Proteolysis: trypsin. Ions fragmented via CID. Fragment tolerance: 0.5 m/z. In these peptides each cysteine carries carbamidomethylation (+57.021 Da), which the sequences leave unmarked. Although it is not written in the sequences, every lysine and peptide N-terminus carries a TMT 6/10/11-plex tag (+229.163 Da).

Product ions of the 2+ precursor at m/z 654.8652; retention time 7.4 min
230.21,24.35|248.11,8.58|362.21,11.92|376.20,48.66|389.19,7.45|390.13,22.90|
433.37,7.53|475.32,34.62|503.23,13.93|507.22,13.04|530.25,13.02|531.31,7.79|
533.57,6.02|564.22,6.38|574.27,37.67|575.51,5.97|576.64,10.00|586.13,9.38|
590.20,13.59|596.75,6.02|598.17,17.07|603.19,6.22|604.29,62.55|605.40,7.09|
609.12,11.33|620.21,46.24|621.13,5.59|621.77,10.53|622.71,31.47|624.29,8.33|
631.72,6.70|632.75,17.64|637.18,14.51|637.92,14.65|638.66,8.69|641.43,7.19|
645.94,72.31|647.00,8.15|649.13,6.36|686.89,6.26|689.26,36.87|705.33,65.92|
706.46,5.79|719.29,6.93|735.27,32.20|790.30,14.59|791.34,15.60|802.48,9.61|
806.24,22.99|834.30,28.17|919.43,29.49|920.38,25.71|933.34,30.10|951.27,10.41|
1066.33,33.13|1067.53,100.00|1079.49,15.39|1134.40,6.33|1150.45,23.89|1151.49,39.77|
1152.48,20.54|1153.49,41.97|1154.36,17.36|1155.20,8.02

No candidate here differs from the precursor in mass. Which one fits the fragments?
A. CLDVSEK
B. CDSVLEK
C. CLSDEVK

Choice C (CLSDEVK).

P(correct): 99%
Identified fragments: 376.20: y1, 475.32: y2, 604.29: y3, 719.29: y4, 919.43: y6, 390.13: b1, 503.23: b2, 590.20: b3, 705.33: b4, 834.30: b5, 933.34: b6, 362.21: a1, 806.24: y5 or a5, 645.94: precursor-H2O++, 605.40: y3 M+1, 706.46: b4 M+1